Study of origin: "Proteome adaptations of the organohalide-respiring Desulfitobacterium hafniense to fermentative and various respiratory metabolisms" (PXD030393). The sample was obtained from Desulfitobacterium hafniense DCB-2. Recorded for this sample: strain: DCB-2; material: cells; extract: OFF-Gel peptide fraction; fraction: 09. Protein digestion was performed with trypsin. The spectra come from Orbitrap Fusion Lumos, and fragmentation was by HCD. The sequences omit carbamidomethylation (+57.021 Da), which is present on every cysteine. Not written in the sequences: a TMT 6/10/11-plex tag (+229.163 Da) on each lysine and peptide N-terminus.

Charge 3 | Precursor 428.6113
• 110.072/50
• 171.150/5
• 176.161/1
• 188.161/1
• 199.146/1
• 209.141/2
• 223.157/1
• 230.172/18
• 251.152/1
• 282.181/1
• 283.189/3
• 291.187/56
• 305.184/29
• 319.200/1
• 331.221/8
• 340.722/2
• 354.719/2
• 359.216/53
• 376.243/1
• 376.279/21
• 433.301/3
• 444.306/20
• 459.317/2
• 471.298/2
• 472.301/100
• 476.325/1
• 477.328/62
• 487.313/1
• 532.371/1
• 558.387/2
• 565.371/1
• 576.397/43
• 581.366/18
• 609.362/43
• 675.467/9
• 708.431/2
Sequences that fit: {"ELHVVTK": "99%"}
Modified residues: only the fixed ones; Elemental formula: C53[13C]8H104N12[15N]2O15; Monoisotopic mass: 1282.8015 Da; Bonds covered: 6 of 6; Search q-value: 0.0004; From protein: Serine acetyltransferase (Dhaf_0397, B8G1U1); Position in protein: 178-184; Precursor neutral mass: 1282.812 Da; Residues whose order the peaks leave open: none
Fragment matches:
472.301	b(2)
477.328	y(2)
359.216	b(1)
110.072	Imm-H
576.397	y(3)
609.362	b(3)
305.184	b(3)(2+)
376.279	y(1)
444.306	a(2)
230.172	intact tag
581.366	a(3)
675.467	y(4)
331.221	a(1)
171.150	internal VV-28
708.431	b(4)
558.387	y(3)-18
459.317	y(2)-18
354.719	b(4)(2+)
251.152	internal LH
223.157	internal LH-28
199.146	internal VV